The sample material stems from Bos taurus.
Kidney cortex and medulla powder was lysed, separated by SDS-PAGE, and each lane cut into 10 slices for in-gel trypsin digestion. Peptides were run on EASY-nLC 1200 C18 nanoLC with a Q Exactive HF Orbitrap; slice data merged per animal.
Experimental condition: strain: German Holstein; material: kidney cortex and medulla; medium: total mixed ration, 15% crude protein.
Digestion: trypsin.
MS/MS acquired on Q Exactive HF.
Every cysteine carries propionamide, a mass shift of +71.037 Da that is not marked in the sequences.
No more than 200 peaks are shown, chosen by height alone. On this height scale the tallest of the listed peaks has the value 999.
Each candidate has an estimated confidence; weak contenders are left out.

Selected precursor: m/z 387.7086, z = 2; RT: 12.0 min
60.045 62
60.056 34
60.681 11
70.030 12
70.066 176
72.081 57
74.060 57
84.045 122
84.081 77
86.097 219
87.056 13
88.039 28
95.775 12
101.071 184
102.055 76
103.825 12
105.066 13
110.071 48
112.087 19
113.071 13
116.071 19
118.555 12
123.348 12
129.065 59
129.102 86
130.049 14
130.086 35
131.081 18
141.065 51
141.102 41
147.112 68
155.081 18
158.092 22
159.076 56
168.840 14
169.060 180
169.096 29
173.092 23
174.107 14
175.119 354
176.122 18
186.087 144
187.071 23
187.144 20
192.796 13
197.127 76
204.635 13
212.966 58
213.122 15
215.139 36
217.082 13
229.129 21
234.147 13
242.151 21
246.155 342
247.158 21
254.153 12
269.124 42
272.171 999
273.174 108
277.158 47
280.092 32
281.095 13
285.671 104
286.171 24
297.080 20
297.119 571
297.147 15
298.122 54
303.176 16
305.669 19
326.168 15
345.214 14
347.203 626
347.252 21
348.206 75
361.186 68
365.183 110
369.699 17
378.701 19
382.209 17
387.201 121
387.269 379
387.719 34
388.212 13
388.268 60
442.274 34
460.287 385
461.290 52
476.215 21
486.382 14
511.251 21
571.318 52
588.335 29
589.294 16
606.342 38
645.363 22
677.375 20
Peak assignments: 175.119 -> y1 +R | 246.155 -> y2 +A | 347.203 -> y3 +T | 460.287 -> y4 +L | 645.363 -> y6 +GQ | 187.071 -> b2 +EG | 158.092 -> y1-NH3 | 229.129 -> y2-NH3 | 442.274 -> y4-H2O | 571.318 -> y5-NH3 | 285.671 -> y5-H2O++ | 169.060 -> b2-H2O | 297.119 -> b3-H2O | 511.251 -> b5-H2O | 102.055 -> a1 | 159.076 -> a2 | 378.701 -> precursor-H2O++ | 155.081 -> int(TA-H2O) | 173.092 -> int(TA) | 186.087 -> int(GQ) | 187.144 -> int(LT-CO) | 197.127 -> int(LT-H2O) | 215.139 -> int(LT) | 242.151 -> int(QL) | 74.060 -> T immonium | 84.045 -> E-H2O immonium | 86.097 -> L/I immonium | 101.071 -> Q immonium | 112.087 -> R-NH3 immonium | 176.122 -> y1 isotope | 247.158 -> y2 isotope | 286.171 -> y5-H2O++ isotope | 298.122 -> b3-H2O isotope | 348.206 -> y3 isotope | 461.290 -> y4 isotope
First choice: EGQLTAR (99%)
Mods: none; Molecular formula: C31H55N11O12; Matched intensity: 54%; Bonds covered: 6 of 6; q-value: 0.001; Protein's organism: Bos taurus; Order not fixed by the main ion series: none